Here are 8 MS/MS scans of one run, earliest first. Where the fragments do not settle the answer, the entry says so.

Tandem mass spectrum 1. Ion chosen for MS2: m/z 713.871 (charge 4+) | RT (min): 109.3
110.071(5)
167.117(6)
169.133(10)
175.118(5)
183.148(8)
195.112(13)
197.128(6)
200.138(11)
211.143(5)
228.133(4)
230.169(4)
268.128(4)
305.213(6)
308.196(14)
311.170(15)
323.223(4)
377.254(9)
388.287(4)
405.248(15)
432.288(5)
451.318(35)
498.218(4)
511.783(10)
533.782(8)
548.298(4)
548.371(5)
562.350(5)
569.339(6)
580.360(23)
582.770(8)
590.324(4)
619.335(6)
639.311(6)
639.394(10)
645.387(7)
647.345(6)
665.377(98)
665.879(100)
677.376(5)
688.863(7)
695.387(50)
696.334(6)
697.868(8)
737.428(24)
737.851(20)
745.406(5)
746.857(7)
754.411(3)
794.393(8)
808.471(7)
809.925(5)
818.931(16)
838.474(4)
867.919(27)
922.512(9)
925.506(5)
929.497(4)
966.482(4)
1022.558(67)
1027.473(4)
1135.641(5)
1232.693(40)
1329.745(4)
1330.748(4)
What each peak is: 695.387 = y3 | 451.318 = y1 | 867.919 = b13²⁺ | 580.360 = y2 | 737.851 = b11-H2O²⁺ | 818.931 = b13-H3PO4²⁺ | 311.170 = internal PNV | 922.512 = y5 | 794.393 = b12-H2O²⁺ | 533.782 = b8-H3PO4²⁺ | 582.770 = b8²⁺ | 697.868 = b11-H3PO4²⁺ | 808.471 = y4 | 746.857 = b11²⁺ | 619.335 = b4-H3PO4 | 696.334 = b10²⁺ | 647.345 = b10-H3PO4²⁺ | 305.213 = whole tag | 639.311 = b9²⁺ | 677.376 = y3-H2O | 562.350 = y2-H2O | 110.071 = imm(H) | 1027.473 = b7 | 548.298 = b3-H3PO4 | 590.324 = b9-H3PO4²⁺ | 929.497 = b7-H3PO4 | 754.411 = b12-H3PO4²⁺
Candidate: (+304.21)-SSS(+79.97)APNVHINTIEPVNIDEK(+304.21) (50%); or (+304.21)-SS(+79.97)SAPNVHINTIEPVNIDEK(+304.21) (30%); or (+304.21)-S(+79.97)SSAPNVHINTIEPVNIDEK(+304.21) (15%)
The doubt is over which residue is modified.

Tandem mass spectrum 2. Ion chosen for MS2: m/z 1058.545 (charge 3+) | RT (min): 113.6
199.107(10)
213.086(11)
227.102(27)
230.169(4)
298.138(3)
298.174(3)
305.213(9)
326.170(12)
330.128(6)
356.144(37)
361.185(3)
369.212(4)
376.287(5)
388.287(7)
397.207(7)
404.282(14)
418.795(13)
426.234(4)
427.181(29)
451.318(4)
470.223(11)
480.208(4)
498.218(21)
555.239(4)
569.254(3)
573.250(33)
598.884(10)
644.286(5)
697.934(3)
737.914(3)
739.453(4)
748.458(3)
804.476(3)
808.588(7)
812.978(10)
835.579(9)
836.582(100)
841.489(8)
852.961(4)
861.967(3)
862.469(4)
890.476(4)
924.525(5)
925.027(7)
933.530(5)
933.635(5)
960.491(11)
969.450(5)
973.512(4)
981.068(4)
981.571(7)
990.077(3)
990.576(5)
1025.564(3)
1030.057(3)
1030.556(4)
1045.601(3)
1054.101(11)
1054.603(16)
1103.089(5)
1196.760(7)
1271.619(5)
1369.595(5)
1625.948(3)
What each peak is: 836.582 = b2 | 356.144 = internal PEE | 573.250 = y6 | 427.181 = internal APEE | 227.102 = internal PE | 498.218 = internal PEEAA | 1054.603 = b15-H3PO4²⁺ iso1 | 404.282 = b1 | 418.795 = b2²⁺ | 326.170 = internal PDL | 213.086 = internal PD | 1054.101 = b15-H3PO4²⁺ | 598.884 = b6-H3PO4²⁺ | 199.107 = internal PT | 812.978 = b10-H3PO4²⁺ | 305.213 = whole tag | 841.489 = b11-H3PO4²⁺ | 1196.760 = b6-H3PO4 | 397.207 = internal PDLA | 808.588 = a2 | 330.128 = internal EEA | 933.635 = b3 | 376.287 = a1 | 644.286 = y7 | 933.530 = b13-H3PO4²⁺ | 969.450 = y10 | 990.576 = b14-H3PO4²⁺ iso1 | 1103.089 = b15²⁺ | 426.234 = internal PSLQ | 555.239 = y6-H2O | 1030.556 = b14-NH3²⁺ | 852.961 = b10-H2O²⁺ | 973.512 = b13-H2O²⁺ | 862.469 = b10²⁺ iso1 | 890.476 = b11²⁺ | 697.934 = b8-H3PO4²⁺ | 748.458 = b9-H3PO4²⁺ | 298.174 = internal PSL | 737.914 = b8-H2O²⁺ | 990.077 = b14-H3PO4²⁺ | 861.967 = b10²⁺ | 298.138 = internal APE | 1030.057 = b14-H2O²⁺
Candidate: (+304.21)-VK(+304.21)PPPS(+79.97)PTTEGPSLQPDLAPEEAAG (98%)
Molecular formula: C125[13C]14H224N29[15N]4O48P
Cleavages seen: 8 of 24

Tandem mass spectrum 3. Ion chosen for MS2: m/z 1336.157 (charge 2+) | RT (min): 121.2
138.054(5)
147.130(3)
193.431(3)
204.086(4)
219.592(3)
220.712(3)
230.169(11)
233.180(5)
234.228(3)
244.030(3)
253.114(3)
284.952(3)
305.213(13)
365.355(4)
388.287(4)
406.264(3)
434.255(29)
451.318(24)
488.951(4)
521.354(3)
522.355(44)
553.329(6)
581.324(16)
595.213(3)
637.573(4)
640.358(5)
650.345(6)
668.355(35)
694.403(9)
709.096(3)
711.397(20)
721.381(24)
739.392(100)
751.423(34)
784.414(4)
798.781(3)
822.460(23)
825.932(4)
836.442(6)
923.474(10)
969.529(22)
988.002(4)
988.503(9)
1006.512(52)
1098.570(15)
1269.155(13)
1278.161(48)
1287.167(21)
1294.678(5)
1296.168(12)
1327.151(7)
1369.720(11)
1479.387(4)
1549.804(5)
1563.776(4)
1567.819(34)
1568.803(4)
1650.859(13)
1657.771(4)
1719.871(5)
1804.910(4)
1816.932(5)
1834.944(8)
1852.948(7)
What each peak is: 739.392 = b4 | 1006.512 = b7-H3PO4 | 522.355 = y2 | 668.355 = b3 | 1567.819 = y13 | 751.423 = y5 | 434.255 = b1 | 721.381 = b4-H2O | 451.318 = y1 | 822.460 = y6 | 969.529 = y7 | 1287.167 = precursor-H3PO4²⁺ | 711.397 = a4 | 581.324 = b2 | 1098.570 = y8 | 305.213 = whole tag | 1650.859 = y14-H3PO4 | 1369.720 = y11 | 923.474 = b6 | 694.403 = y4 | 1834.944 = y16-H3PO4 | 1327.151 = precursor-H2O²⁺ | 650.345 = b3-H2O | 836.442 = b5 | 553.329 = a2 | 640.358 = a3 | 1549.804 = y13-H2O | 784.414 = y13²⁺ | 825.932 = y14-H3PO4²⁺ | 406.264 = a1
Candidate: (+304.21)-EFSAPST(+79.97)PTGTLEFAGGDAK(+304.21) (99%)
Molecular formula: C103[13C]14H182N23[15N]4O41P
Cleavages seen: 15 of 19

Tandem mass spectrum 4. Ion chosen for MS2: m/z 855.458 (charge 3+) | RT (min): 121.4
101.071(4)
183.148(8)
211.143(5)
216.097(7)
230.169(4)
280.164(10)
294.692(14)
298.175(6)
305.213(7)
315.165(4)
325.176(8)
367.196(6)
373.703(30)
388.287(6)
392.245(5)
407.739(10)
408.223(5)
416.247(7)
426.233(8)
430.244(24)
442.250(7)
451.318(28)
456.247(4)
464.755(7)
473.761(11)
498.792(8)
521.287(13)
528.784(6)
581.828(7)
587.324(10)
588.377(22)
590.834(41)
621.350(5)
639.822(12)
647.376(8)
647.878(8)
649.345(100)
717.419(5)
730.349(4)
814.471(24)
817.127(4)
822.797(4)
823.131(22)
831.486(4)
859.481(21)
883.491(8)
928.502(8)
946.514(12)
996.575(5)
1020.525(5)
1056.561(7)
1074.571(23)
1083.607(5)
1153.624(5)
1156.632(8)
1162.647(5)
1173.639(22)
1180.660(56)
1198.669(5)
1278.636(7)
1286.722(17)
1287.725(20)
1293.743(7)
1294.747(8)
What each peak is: 649.345 = b3 | 1180.660 = y8-H3PO4 | 590.834 = y8-H3PO4²⁺ | 451.318 = y1 | 814.471 = y4 | 1074.571 = b7 | 1173.639 = b8 | 588.377 = y2 | 859.481 = b5 | 1287.725 = b9 iso1 | 1286.722 = b9 | 294.692 = y2²⁺ | 521.287 = b2 | 946.514 = b6 | 639.822 = y8²⁺ | 407.739 = y4²⁺ | 280.164 = internal PLS-H2O | 183.148 = internal PL-CO | 1294.747 = y9-H3PO4 iso1 | 647.878 = y9-H3PO4²⁺ iso1 | 647.376 = y9-H3PO4²⁺ | 883.491 = y5-H3PO4 | 928.502 = b6-H2O | 498.792 = y6-H3PO4²⁺ | 426.233 = internal QPLS | 1056.561 = b7-H2O | 1293.743 = y9-H3PO4 | 305.213 = whole tag | 1278.636 = y8 | 442.250 = y5-H3PO4²⁺ | 216.097 = internal SQ | 298.175 = internal PLS | 1083.607 = y7-H3PO4 | 621.350 = a3 | 392.245 = b1 | 996.575 = y6-H3PO4 | 717.419 = y3 | 211.143 = internal PL | 315.165 = internal SQV | 101.071 = imm(Q) | 822.797 = precursor-H3PO4³⁺ | 831.486 = a5
Candidate: (+304.21)-SEQPLSQVLPSLS(+79.97)PEHK(+304.21) (99%)
Molecular formula: C98[13C]14H185N24[15N]4O37P
Cleavages seen: 12 of 16

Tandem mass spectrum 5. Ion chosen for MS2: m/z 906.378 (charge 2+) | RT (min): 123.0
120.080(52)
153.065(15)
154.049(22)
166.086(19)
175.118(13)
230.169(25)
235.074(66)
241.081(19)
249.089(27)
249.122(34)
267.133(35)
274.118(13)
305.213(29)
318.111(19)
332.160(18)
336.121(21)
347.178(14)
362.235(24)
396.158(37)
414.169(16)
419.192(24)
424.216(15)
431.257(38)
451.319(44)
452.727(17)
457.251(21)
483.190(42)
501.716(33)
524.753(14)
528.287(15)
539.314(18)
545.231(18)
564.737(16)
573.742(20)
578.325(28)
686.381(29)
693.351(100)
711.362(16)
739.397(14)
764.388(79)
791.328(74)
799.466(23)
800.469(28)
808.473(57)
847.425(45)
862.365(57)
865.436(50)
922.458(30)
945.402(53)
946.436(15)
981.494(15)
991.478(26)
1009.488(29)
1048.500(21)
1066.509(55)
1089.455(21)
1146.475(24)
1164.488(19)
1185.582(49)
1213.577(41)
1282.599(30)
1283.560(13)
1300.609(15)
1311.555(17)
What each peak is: 693.351 = b4-H3PO4 | 764.388 = b5-H3PO4 | 791.328 = b4 | 235.074 = internal SM(+15.99) | 862.365 = b5 | 1066.509 = b9-H3PO4 | 945.402 = b6-H2O | 120.080 = imm(F) | 865.436 = b6-H3PO4 | 483.190 = y4-H2O | 1213.577 = b10-H3PO4 | 431.257 = b2-H3PO4 | 396.158 = y3-H2O | 267.133 = y2 | 249.122 = y2-H2O | 922.458 = b7-H3PO4 | 305.213 = whole tag | 1009.488 = b8-H3PO4 | 578.325 = b3-H3PO4 | 249.089 = internal M(+15.99)T | 1146.475 = b9-H2O | 362.235 = b1 | 1089.455 = b8-H2O | 336.121 = internal SM(+15.99)T | 166.086 = y1 | 1164.488 = b9 | 318.111 = internal SM(+15.99)T-H2O | 1311.555 = b10 | 414.169 = y3 | 1300.609 = b11-H3PO4 | 1283.560 = a10
Candidate: (+304.21)-GS(+79.97)FDATGSGFSM(+15.99)TF (99%)
Molecular formula: C70[13C]7H112N15[15N]2O29PS
Cleavages seen: 8 of 13

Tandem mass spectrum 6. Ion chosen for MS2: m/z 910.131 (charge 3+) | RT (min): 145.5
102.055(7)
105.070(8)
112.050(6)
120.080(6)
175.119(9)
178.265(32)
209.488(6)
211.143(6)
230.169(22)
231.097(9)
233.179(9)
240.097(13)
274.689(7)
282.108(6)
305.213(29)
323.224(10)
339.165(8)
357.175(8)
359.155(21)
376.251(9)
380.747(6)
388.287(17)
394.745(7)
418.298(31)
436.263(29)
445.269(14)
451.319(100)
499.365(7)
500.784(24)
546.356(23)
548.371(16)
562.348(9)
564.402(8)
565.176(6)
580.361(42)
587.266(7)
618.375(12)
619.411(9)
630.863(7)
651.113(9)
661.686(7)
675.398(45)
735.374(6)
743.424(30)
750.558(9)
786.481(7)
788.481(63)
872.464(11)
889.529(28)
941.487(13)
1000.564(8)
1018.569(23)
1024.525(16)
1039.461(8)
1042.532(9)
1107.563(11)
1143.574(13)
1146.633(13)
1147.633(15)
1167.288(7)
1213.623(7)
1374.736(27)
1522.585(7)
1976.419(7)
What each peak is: 451.319 = y1 | 788.481 = b4 | 675.398 = b3 | 580.361 = y2 | 418.298 = b1 | 743.424 = y3 | 305.213 = whole tag | 889.529 = b5 | 1374.736 = b9 | 1018.569 = b6 | 546.356 = b2 | 359.155 = internal TEQ | 1147.633 = b7 iso1 | 1143.574 = y7-H3PO4 | 1146.633 = b7 | 941.487 = y5-H3PO4 | 872.464 = y4 | 562.348 = y2-H2O | 231.097 = internal TE | 1042.532 = y6-H3PO4 | 1000.564 = b6-H2O | 357.175 = internal QLD | 1039.461 = y5 | 102.055 = imm(E)
Candidate: (+304.21)-IQEITEQLDITTS(+79.97)EYEK(+304.21) (98%)
Molecular formula: C104[13C]14H193N22[15N]4O44P
Cleavages seen: 13 of 16

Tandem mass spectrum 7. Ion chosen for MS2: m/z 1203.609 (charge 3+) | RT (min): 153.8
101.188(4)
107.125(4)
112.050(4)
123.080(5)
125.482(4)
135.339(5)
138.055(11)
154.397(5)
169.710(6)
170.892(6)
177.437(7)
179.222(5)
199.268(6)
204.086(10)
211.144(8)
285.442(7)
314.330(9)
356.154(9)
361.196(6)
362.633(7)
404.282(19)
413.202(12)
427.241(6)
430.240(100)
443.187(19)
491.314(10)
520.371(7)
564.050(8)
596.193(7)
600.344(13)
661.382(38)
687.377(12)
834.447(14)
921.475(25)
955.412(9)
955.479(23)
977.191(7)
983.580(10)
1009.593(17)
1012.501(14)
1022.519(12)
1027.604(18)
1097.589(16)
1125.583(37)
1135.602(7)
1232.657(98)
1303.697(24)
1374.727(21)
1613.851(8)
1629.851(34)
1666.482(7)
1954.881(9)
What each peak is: 430.240 = y4 | 1232.657 = y12 | 661.382 = b4-H3PO4 | 1125.583 = b8 | 1629.851 = y17 | 921.475 = y9 | 1303.697 = y13 | 955.479 = b6 | 1374.727 = y14 | 443.187 = internal PSGNS | 404.282 = b1 | 1027.604 = b8-H3PO4 | 1097.589 = a8 | 834.447 = y8 | 1012.501 = b7 | 600.344 = y6 | 1022.519 = y10 | 687.377 = y7 | 413.202 = internal PSID | 491.314 = b2 | 356.154 = internal PSGN | 211.144 = internal LP | 1135.602 = y11
Candidate: (+304.21)-VSTS(+79.97)PVGLPSIDPSGNSPSAAAPLTSFSGIPGTR (85%); or (+304.21)-VST(+79.97)SPVGLPSIDPSGNSPSAAAPLTSFSGIPGTR (10%)
The doubt is over which residue is modified.
Molecular formula: C148[13C]7H252N39[15N]2O55P
Cleavages seen: 16 of 33

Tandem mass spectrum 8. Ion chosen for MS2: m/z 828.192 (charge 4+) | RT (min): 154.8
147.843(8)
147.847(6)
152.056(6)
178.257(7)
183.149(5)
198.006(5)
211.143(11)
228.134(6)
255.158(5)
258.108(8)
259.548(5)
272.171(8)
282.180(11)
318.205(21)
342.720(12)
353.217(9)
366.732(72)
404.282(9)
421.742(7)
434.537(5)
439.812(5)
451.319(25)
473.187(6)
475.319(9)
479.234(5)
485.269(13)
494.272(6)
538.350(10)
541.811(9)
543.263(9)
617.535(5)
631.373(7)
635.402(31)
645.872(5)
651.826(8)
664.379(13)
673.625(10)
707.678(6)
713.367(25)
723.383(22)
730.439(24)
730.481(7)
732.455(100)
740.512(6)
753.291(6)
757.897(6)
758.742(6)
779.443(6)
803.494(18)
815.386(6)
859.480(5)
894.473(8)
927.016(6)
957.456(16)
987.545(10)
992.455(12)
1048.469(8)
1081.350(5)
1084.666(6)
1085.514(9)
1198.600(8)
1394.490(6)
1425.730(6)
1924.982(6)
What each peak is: 732.455 = y4 | 366.732 = y4²⁺ | 635.402 = y3 | 451.319 = y1 | 730.439 = b5-H3PO4 | 318.205 = y3²⁺ | 803.494 = y5 | 957.456 = b6 | 211.143 = internal PL | 282.180 = internal PLA | 538.350 = y2 | 987.545 = b7-H3PO4 | 475.319 = b2 | 404.282 = b1 | 1085.514 = b7 | 353.217 = internal PLAA | 1198.600 = b8 | 258.108 = internal EQ | 631.373 = b4-H3PO4 | 1425.730 = b10 | 228.134 = internal LN | 1084.666 = y8 | 473.187 = internal EDEV | 859.480 = b6-H3PO4 | 183.149 = internal PL-CO
Candidate: (+304.21)-VAS(+79.97)SVEQLNIIEDEVSQPLAAPPSK(+304.21) (50%); or (+304.21)-VASS(+79.97)VEQLNIIEDEVSQPLAAPPSK(+304.21) (50%)
The doubt is over which residue is modified.

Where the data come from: Experimental condition: fraction: 1. Proteolytic enzyme: trypsin. Fragmentation mode: HCD.